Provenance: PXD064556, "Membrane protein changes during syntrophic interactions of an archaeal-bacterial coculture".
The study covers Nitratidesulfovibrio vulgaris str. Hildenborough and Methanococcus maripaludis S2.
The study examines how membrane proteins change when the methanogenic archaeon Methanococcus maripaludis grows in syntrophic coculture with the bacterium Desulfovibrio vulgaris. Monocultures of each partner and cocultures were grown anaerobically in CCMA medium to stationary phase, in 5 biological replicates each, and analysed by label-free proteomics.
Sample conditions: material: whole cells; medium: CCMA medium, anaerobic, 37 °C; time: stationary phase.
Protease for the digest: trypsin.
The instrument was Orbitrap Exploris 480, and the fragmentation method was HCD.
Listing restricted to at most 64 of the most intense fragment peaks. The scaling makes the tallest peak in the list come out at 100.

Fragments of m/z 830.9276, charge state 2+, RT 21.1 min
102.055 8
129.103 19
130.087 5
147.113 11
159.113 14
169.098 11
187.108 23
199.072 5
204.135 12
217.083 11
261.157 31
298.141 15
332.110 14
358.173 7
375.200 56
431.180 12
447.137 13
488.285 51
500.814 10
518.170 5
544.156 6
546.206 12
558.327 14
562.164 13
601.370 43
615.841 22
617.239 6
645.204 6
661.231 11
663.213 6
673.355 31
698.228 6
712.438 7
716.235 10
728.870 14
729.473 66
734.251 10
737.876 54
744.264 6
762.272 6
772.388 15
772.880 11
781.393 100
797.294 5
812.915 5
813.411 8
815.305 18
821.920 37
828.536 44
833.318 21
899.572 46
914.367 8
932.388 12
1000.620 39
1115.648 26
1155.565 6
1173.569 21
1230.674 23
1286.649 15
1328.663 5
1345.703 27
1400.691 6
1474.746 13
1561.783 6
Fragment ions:
mz,ion
102.06,imm. E
129.10,y1-H2O
130.09,y1-NH3
147.11,y1
159.11,a2
169.10,b2-H2O
187.11,b2
199.07,internal SE-H2O
204.14,y2
217.08,internal SE
261.16,y3
298.14,b3-H2O
332.11,internal SED
358.17,y4-NH3
375.20,y4
431.18,b4
447.14,internal SEDD
488.29,y5
500.81,y10^2+
546.21,b5
558.33,y11^2+
601.37,y6
615.84,y12^2+
661.23,b6
673.36,y13^2+
712.44,y7-NH3
728.87,y14-H2O^2+
737.88,y14^2+
772.39,y15-H2O^2+
772.88,y15-NH3^2+
781.39,y15^2+
815.31,b8-H2O
821.92,precursor-H2O^2+
828.54,y8
833.32,b8
899.57,y9
932.39,b9
1000.62,y10
1115.65,y11
1155.57,b11-H2O
1173.57,b11
1230.67,y12
1286.65,b12
1328.66,y13-NH3
1345.70,y13
1400.69,b13
1474.75,y14
1561.78,y15
Leading candidate: VSEDDDTAVKIINGGK - 50%; else VSEDDDTAVKLINGGK - 50%
The I/L forms fit the peaks equally well.
Measured neutral mass: 1659.841 Da